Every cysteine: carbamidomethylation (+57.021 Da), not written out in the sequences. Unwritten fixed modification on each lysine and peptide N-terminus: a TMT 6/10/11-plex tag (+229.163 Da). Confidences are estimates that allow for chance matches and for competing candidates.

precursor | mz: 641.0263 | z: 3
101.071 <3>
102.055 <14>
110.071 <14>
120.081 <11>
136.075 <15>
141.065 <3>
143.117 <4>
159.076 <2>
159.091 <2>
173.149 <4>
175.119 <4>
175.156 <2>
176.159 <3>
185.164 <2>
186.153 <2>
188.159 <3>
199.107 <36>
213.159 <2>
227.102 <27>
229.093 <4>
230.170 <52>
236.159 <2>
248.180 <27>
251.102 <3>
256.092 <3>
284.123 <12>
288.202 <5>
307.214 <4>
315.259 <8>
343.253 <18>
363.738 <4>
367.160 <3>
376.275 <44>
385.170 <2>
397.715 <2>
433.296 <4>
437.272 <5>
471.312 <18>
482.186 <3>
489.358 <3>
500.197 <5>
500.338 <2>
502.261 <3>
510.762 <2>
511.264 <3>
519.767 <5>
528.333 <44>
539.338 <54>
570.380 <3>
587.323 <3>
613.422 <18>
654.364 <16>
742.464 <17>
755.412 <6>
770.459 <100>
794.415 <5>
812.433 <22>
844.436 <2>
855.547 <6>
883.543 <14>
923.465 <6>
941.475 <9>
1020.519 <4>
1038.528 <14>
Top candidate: LQGIEIPEGTDYK
Assignment confidence: 0.99
Chemical formula: C81[13C]8H143N17[15N]2O27; Theoretical neutral mass: 1920.0610 Da; Backbone bonds with an ion: 11 of 12; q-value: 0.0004; Source protein: Iron-sulfur cluster co-chaperone protein HscB (Hscb, Q8K3A0); Species: Mus musculus; Order taken from the database: I4-E5
Fragment assignments: 770.46 b5; 539.34 y2; 230.17 cleaved tag; 528.33 b3; 376.28 y1; 199.11 int(PE-28); 227.10 int(PE); 812.43 y5; 471.31 b2; 343.25 b1; 742.46 a5; 654.36 y3; 136.08 immonium Y; 102.06 immonium E; 1038.53 y7; 883.54 b6; 284.12 int(PEG); 941.48 y6; 315.26 a1; 755.41 y4; 923.47 y6-18; 855.55 a6; 500.20 int(PEGTD); 794.42 y5-18; 519.77 y7^2+; 1020.52 y7-18; 101.07 immonium Q; 141.07 int(GT-18); 159.08 int(GT); 385.17 int(PEGT); 510.76 y7-18^2+; 397.72 y5-18^2+; 500.34 a3

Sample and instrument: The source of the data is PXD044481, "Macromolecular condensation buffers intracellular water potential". Sample organism: Mus musculus. Sample details: material: primary lung fibroblasts; tmt channels: control, hypoosmotic, hyperosmotic, low temperature, high temperature (duplicates) mixed in one run. The protein sample was treated with trypsin for digestion. Data were collected with HCD fragmentation on Q Exactive.